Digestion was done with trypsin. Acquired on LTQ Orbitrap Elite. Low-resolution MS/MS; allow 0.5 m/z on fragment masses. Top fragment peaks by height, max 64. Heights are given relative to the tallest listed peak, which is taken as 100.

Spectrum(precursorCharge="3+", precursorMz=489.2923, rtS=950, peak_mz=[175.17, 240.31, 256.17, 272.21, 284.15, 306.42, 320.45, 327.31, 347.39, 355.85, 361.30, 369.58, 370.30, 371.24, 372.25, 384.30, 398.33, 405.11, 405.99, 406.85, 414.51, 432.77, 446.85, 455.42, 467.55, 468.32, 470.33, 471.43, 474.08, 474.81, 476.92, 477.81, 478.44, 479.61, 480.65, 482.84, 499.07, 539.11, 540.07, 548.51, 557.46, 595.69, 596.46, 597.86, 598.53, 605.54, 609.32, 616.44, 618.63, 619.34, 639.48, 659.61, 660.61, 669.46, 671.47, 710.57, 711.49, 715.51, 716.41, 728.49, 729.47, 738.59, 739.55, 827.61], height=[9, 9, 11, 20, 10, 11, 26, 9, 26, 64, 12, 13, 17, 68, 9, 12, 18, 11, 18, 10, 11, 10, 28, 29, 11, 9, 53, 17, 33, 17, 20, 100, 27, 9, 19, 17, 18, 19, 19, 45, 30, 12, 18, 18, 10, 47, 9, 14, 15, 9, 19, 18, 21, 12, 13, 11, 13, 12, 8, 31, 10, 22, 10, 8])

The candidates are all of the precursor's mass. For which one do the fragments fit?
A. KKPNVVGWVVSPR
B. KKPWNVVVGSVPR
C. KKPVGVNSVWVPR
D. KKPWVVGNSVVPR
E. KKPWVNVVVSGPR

D - KKPWVVGNSVVPR.

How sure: secure
Fragment ions: 175.17 is y1; 272.21 is y2; 320.45 is b5++; 355.85 is y7-H2O++; 371.24 is y3; 372.25 is y3 iso1; 398.33 is b7++; 414.51 is y8++; 470.33 is y4; 471.43 is y4 iso1; 499.07 is b9++; 548.51 is b10++; 557.46 is y5; 597.86 is b11++; 605.54 is y11++; 639.48 is b5; 669.46 is y12++; 671.47 is y6; 728.49 is y7; 729.47 is y7 iso1; 738.59 is b6; 739.55 is b6 iso1; 827.61 is y8